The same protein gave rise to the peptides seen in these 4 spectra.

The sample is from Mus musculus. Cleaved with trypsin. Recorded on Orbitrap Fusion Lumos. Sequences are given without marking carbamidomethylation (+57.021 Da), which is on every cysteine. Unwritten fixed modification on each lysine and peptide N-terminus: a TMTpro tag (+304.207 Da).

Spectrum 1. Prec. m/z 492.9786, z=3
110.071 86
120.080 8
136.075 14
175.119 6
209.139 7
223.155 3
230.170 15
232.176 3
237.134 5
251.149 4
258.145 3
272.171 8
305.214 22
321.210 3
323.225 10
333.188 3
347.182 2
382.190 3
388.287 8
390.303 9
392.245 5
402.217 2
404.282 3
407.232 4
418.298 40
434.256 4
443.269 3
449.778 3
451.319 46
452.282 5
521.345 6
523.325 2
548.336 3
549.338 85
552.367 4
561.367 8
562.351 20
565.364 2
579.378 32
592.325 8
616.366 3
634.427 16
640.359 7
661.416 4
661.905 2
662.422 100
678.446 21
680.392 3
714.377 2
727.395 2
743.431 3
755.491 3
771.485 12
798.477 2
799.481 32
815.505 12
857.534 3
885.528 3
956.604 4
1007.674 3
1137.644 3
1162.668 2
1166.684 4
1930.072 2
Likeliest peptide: LMLHVQK (confident)
Interpreted peaks: 110.07 -> immonium H; 209.14 -> int(HV-CO); 223.16 -> int(LH-CO); 237.13 -> int(HV); 251.15 -> int(LH); 305.21 -> cleaved tag; 382.19 -> int(MLH); 390.30 -> a1; 418.30 -> b1; 449.78 -> b5++; 451.32 -> y1; 521.35 -> a2; 549.34 -> b2; 561.37 -> y2-H2O; 562.35 -> y2-NH3; 579.38 -> y2; 634.43 -> a3; 661.42 -> y3-NH3; 662.42 -> b3; 678.45 -> y3; 771.49 -> a4; 798.48 -> y4-NH3; 799.48 -> b4; 815.51 -> y4

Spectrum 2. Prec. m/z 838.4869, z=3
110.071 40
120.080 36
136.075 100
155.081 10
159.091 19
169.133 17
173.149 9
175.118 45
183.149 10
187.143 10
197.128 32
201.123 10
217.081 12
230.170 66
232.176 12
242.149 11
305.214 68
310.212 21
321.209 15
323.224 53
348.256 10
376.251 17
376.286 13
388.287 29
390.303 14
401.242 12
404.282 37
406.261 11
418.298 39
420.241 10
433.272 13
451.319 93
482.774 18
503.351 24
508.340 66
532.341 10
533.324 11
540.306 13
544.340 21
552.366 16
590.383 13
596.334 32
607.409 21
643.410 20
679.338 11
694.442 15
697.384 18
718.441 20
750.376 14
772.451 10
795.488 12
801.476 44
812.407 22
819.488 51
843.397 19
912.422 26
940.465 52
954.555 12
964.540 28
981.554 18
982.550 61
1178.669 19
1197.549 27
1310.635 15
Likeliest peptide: VVSAGTYPVLIQGETSVGK (confident)
Interpreted peaks: 136.08 -> immonium Y; 169.13 -> int(PV-CO); 197.13 -> int(PV); 242.15 -> int(IQ); 305.21 -> cleaved tag; 310.21 -> int(PVL); 376.29 -> a1; 404.28 -> b1; 451.32 -> y1; 503.35 -> b2; 508.34 -> y2; 590.38 -> b3; 607.41 -> y3; 643.41 -> b4-H2O; 694.44 -> y4; 718.44 -> b5; 795.49 -> y5; 801.48 -> b6-H2O; 819.49 -> b6; 954.56 -> a7; 964.54 -> b7-H2O; 981.55 -> y7; 982.55 -> b7; 1178.67 -> b9

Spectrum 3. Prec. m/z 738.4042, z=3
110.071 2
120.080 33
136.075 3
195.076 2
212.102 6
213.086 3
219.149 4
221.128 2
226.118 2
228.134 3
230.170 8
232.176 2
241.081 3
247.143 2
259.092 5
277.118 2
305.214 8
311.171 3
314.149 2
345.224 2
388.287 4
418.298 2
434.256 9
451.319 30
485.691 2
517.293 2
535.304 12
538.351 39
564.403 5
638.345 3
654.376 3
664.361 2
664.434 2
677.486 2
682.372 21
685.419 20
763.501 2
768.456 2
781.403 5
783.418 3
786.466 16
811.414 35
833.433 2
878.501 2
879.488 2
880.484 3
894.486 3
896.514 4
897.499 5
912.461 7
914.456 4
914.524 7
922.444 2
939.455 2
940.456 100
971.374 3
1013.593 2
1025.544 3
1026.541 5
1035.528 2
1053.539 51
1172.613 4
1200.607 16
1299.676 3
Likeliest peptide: ETFEELFVQTFSK (confident)
Interpreted peaks: 120.08 -> immonium F; 219.15 -> int(FV-CO); 228.13 -> int(VQ); 241.08 -> int(EE-H2O); 247.14 -> int(FV); 259.09 -> int(EE); 277.12 -> int(FE); 305.21 -> cleaved tag; 434.26 -> b1; 451.32 -> y1; 517.29 -> b2-H2O; 535.30 -> b2; 538.35 -> y2; 654.38 -> a3; 664.36 -> b3-H2O; 682.37 -> b3; 685.42 -> y3; 768.46 -> y4-H2O; 783.42 -> a4; 786.47 -> y4; 811.41 -> b4; 896.51 -> y5-H2O; 897.50 -> y5-NH3; 912.46 -> a5; 914.52 -> y5; 922.44 -> b5-H2O; 940.46 -> b5; 1013.59 -> y6; 1025.54 -> a6; 1035.53 -> b6-H2O; 1053.54 -> b6; 1172.61 -> a7; 1200.61 -> b7; 1299.68 -> b8

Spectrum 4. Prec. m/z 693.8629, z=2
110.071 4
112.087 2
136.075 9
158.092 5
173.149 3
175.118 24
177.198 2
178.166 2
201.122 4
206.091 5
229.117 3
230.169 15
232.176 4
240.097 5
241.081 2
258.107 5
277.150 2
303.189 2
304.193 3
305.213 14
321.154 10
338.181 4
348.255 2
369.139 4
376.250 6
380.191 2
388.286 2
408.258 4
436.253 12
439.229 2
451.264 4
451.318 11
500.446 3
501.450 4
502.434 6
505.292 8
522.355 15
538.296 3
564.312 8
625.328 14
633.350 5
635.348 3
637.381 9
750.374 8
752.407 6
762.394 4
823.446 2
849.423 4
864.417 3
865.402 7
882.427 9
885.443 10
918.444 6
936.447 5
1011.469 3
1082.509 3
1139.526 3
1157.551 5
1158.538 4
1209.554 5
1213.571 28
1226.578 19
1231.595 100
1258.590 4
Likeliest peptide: AEQESSLYR (confident)
Interpreted peaks: 112.09 -> immonium R-NH3; 136.08 -> immonium Y; 158.09 -> y1-NH3; 175.12 -> y1; 305.21 -> cleaved tag; 321.15 -> y2-NH3; 338.18 -> y2; 348.26 -> a1; 376.25 -> b1; 451.26 -> y3; 505.29 -> b2; 538.30 -> y4; 625.33 -> y5; 633.35 -> b3; 762.39 -> b4; 849.42 -> b5; 864.42 -> y7-H2O; 865.40 -> y7-NH3; 882.43 -> y7; 918.44 -> b6-H2O; 936.45 -> b6; 1011.47 -> y8

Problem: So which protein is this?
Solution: Midasin (Mdn1, A2ANY6).